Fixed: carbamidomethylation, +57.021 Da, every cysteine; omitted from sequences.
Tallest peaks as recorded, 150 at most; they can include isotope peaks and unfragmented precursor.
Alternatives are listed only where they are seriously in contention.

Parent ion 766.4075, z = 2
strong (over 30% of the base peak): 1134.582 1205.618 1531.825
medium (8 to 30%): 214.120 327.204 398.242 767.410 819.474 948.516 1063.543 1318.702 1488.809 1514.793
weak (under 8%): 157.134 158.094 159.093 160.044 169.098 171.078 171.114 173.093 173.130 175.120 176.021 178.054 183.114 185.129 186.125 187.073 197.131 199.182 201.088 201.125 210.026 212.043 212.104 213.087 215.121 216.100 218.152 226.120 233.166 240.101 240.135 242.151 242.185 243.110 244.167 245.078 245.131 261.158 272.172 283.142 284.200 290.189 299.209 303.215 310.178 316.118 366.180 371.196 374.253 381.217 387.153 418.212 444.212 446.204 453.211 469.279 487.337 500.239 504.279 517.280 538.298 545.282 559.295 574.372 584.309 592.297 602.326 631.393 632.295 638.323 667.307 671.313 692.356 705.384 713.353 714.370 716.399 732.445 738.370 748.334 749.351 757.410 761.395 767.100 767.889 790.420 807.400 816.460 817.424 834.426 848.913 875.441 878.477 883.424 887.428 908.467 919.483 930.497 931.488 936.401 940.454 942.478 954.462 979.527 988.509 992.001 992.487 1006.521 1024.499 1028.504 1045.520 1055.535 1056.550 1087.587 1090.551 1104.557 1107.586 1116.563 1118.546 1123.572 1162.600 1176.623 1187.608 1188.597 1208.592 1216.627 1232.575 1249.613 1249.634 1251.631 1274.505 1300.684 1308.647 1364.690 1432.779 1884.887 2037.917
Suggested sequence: (carb)-GILAADESTGSIAKR, probability 0.85 / another sequence or form, probability 0.15
Modified residues: carbamylation on the N-terminus
Chemical formula: C63H110N20O24
Theoretical neutral mass: 1530.8002 Da
Mass error: +0.2 ppm
Cleavages seen: 14 of 14
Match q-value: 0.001
Protein: Fructose-bisphosphate aldolase A (ALDOA, P04075)
Organism: Homo sapiens
Measured neutral mass: 1530.800 Da
Order taken from the database: none
Interpreted peaks:
157.134  int. LA-CO
158.094  y1-NH3
173.130  int. SI-CO
175.120  y1
183.114  int. SI-H2O
185.129  int. LA
186.125  a2
187.073  int. AD
201.125  int. SI
214.120  b2
215.121  b2 iso1
245.078  int. DE
299.209  a3
303.215  y2
316.118  int. ADE
327.204  b3
371.196  int. LAAD
374.253  y3
387.153  int. AADE
398.242  b4
469.279  b5
487.337  y4
574.372  y5
584.309  b6
631.393  y6
713.353  b7
716.399  y14²⁺
732.445  y7
757.410  precursor-H2O²⁺
819.474  y8
883.424  b9-H2O
930.497  y9-H2O
931.488  y9-NH3
948.516  y9
1063.543  y10
1116.563  y11-H2O
1134.582  y11
1187.608  y12-H2O
1188.597  y12-NH3
1205.618  y12
1300.684  y13-H2O
1318.702  y13
1531.825  precursor

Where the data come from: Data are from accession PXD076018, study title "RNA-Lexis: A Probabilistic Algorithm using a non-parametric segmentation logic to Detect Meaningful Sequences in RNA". Organism(s): Homo sapiens. Peptides were generated by digestion with trypsin. Acquisition was done on Orbitrap Exploris 480. The peak lists were processed by MaxQuant, which moves fragments of known charge to their 1+ m/z.